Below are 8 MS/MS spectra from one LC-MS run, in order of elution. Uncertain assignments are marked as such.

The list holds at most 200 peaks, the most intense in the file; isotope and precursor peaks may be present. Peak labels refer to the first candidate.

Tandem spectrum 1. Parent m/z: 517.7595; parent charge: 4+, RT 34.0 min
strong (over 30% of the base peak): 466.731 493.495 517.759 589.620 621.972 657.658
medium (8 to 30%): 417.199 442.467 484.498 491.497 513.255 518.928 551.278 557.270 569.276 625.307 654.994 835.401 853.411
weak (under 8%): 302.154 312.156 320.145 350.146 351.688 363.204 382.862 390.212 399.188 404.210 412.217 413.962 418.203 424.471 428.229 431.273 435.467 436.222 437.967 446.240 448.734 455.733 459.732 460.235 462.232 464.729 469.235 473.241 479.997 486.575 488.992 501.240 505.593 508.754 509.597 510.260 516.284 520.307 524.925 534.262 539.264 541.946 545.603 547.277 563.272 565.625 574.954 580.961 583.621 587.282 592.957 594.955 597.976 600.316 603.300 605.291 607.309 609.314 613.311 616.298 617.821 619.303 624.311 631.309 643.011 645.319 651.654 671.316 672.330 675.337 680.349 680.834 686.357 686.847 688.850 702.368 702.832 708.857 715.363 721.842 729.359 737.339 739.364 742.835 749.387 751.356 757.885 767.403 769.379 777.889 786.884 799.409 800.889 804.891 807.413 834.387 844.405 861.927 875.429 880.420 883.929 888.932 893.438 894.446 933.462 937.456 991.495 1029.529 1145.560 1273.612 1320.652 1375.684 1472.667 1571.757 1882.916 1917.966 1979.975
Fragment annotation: 312.156 int(PDV), 320.145 y3, 350.146 int(HPD), 363.204 b4, 399.188 y4-H2O, 404.210 y7 2+, 412.217 y11 3+, 417.199 y4, 418.203 y4 isotope, 428.229 int(RSPS), 469.235 y17 4+, 493.495 y18 4+, 505.593 b14 3+, 513.255 p-H2O 4+, 517.759 p 4+, 539.264 b10 2+, 551.278 b15 3+, 569.276 y15 3+, 592.957 y16 3+, 603.300 int(PRHPD), 617.821 y11 2+, 621.972 b17 3+, 625.307 y17 3+, 631.309 b12 2+, 654.994 b18 3+, 657.658 y18 3+, 671.316 b13-NH3 2+, 675.337 y12 2+, 702.368 int(PRHPDV), 739.364 y13 2+, 757.885 b14 2+, 804.891 y14 2+, 807.413 y7, 834.387 b8, 844.405 y15-H2O 2+, 853.411 y15 2+, 880.420 y16-NH3 2+, 888.932 y16 2+, 937.456 y17 2+, 991.495 y9
ID: PPPAPMQDRSPSPRHPDVS (confidence 0.99)
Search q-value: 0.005
Precursor neutral mass: 2067.009 Da
Order not shown by the fragments: R9-S10, P11-S12, P13-R14

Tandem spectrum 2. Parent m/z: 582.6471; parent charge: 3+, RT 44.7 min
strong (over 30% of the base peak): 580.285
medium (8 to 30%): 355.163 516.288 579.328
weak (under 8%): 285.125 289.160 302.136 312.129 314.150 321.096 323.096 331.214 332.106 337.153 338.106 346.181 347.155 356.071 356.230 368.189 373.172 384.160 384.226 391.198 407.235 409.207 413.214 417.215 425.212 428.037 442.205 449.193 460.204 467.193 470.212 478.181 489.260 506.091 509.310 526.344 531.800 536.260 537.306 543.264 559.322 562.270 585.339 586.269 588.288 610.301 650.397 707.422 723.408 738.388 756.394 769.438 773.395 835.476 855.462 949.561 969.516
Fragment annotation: 302.136 b3, 355.163 b4-H2O, 373.172 b4, 391.198 y3-H2O, 409.207 y3, 460.204 b5, 537.306 y4, 650.397 y5, 707.422 y6, 949.561 y8
ID: [Acetyl]-ATSASSHLNKGIKQVY (confidence 0.90)
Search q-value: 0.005
Precursor neutral mass: 1744.919 Da
Order not shown by the fragments: A1-S3, S6-L8, N9-K10, Q14-Y16

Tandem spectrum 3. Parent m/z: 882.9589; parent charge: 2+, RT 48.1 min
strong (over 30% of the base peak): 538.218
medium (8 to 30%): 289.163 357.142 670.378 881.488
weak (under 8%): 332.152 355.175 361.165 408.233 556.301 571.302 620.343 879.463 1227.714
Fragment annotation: 357.142 int(PGSD), 538.218 y5, 571.302 b5, 670.378 b6, 1227.714 b11
ID: ALKEEVTKSIQPGSDY (confidence 0.60); alternatively anything else (confidence 0.40)
Precursor neutral mass: 1763.903 Da

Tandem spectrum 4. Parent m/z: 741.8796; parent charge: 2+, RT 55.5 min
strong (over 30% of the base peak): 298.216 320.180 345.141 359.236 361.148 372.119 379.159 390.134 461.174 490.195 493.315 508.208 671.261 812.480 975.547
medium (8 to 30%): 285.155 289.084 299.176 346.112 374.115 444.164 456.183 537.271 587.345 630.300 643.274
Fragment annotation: 320.180 y3, 345.141 int(SQE), 361.148 b3-H2O, 379.159 b3, 490.195 b4-H2O, 508.208 b4, 587.345 y6, 671.261 b5, 812.480 y8, 975.547 y9
ID: YSQEYPKPAVTSL (confidence 0.90)
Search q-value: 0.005
Precursor neutral mass: 1481.745 Da
Order not shown by the fragments: Y1-Q3, P6-K7, P8-V10, T11-L13

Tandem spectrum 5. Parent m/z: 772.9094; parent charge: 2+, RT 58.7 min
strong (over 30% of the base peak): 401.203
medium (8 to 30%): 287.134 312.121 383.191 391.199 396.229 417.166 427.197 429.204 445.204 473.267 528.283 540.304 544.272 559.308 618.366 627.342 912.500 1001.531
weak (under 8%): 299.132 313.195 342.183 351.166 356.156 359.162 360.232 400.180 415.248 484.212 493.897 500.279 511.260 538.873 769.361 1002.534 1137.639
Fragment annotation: 287.134 b3, 356.156 b4-H2O, 415.248 y7 2+, 427.197 b5-H2O, 445.204 b5, 473.267 y4, 544.272 b6, 1001.531 y9, 1002.534 y9 isotope
ID: SAQSAVDGRTVNLNL (confidence 0.90)
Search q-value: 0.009
Precursor neutral mass: 1543.804 Da
Order not shown by the fragments: S1-Q3, S4-A5, D7-G8, R9-V11, N12-L15

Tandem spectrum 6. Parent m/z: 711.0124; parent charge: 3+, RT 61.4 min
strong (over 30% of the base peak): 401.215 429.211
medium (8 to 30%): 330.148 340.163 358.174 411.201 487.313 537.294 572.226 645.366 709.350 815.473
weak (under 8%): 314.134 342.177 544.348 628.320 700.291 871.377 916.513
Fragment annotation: 314.134 int(PTD), 330.148 b5, 401.215 a6, 411.201 b6-H2O, 429.211 b6, 572.226 int(PTDEE), 628.320 y5-NH3, 645.366 y5, 815.473 y7, 871.377 b10, 916.513 y8
ID: ASGGGVPTDEEQSTGLEREVL (confidence 0.90)
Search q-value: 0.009
Precursor neutral mass: 2130.015 Da
Order not shown by the fragments: A1-G5, P7-E10, E11-S13, G15-L16, E17-L21

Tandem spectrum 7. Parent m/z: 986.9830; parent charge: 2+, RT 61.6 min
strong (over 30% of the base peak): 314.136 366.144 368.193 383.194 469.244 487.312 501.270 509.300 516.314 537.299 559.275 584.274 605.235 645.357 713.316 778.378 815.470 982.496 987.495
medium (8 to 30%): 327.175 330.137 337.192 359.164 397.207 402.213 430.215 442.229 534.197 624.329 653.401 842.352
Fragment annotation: 314.136 int(PTD), 368.193 b5, 469.244 b6, 516.314 y4, 584.274 b7, 645.357 y5, 713.316 b8, 815.470 y7, 842.352 b9
ID: GGGVPTDEEQSTGLEREVL (confidence 0.90)
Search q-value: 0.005
Precursor neutral mass: 1971.951 Da
Order not shown by the fragments: G1-P5, Q10-T12, G13-L14, R16-L19

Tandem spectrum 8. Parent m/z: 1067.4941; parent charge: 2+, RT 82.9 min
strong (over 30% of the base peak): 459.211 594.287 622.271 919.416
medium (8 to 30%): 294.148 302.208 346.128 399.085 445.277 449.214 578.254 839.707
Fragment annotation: 302.208 y3, 346.128 b3, 459.211 b4, 622.271 b5, 919.416 b8
ID: TDELYPAEPEAEATEGEILG (confidence 0.90)
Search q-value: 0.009
Precursor neutral mass: 2132.974 Da
Order not shown by the fragments: T1-E3, P6-E8, P9-E17, I18-G20

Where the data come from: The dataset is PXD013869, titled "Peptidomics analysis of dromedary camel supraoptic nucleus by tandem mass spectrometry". Sample organism: Camelus dromedarius. Seasonal peptidomics of the dromedary camel supraoptic nucleus, part of a study linking hypothalamo-neurohypophyseal system adaptation to summer dehydration. Tissue extracts from summer (n=3) and winter (n=4) animals were pooled by season, fractionated by HPLC, and peptide-containing fractions were characterized by LC-MS/MS for qualitative comparison. Recorded for this sample: run type: fraction series; material: supraoptic nucleus; setting: winter; extract: aqueous 2,5-dihydroxybenzoic acid extract, C18 HPLC fraction. Protease treatment was omitted before the peptides were measured. What were the spectra measured on? impact HD.